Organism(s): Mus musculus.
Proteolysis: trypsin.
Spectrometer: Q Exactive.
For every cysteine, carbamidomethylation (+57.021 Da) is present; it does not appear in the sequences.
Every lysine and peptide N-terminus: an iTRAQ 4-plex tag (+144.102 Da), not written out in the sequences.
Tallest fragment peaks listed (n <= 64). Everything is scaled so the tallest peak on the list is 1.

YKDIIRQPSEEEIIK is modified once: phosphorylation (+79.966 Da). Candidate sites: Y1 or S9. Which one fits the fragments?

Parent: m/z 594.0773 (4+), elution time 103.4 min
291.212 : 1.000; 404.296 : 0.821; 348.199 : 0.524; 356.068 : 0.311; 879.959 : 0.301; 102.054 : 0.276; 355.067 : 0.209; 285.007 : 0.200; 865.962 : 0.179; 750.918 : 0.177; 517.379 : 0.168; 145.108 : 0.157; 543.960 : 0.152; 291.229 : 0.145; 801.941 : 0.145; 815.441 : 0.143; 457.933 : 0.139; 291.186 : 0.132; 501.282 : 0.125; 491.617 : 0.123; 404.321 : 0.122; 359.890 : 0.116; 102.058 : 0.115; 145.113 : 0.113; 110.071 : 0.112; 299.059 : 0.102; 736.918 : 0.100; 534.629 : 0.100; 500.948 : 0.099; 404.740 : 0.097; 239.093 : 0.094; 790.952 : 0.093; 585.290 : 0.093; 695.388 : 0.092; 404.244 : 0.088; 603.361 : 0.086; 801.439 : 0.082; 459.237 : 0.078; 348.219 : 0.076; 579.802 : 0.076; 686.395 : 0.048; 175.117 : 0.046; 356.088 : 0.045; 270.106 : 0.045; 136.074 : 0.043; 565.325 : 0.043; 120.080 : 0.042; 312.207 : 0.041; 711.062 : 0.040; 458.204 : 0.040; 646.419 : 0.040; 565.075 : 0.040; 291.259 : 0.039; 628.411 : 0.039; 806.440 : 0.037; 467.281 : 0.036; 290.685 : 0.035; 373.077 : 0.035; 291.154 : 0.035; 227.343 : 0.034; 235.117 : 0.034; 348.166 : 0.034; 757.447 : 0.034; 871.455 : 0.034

Take b3(2+) at 348.199, b6(3+) at 359.890 and b4(2+) at 404.740: this evidence fits S9 and not Y1. S9 carries the modification: YKDIIRQPS[+79.9663]EEEIIK.

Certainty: very strong, 99%
Annotation:
  102.054 imm E
  136.074 imm Y
  145.108 intact tag
  290.685 b2(2+)
  291.212 y1
  348.199 b3(2+)
  359.890 b6(3+)
  404.296 y2
  404.740 b4(2+)
  517.379 y3
  603.361 b7(2+)
  628.411 y4-H2O
  646.419 y4
  686.395 b9-H3PO4(2+)
  695.388 b3
  750.918 b10-H3PO4(2+)
  757.447 y5-H2O
  790.952 y12-H3PO4(2+)
  815.441 b11-H3PO4(2+)
  879.959 b12-H3PO4(2+)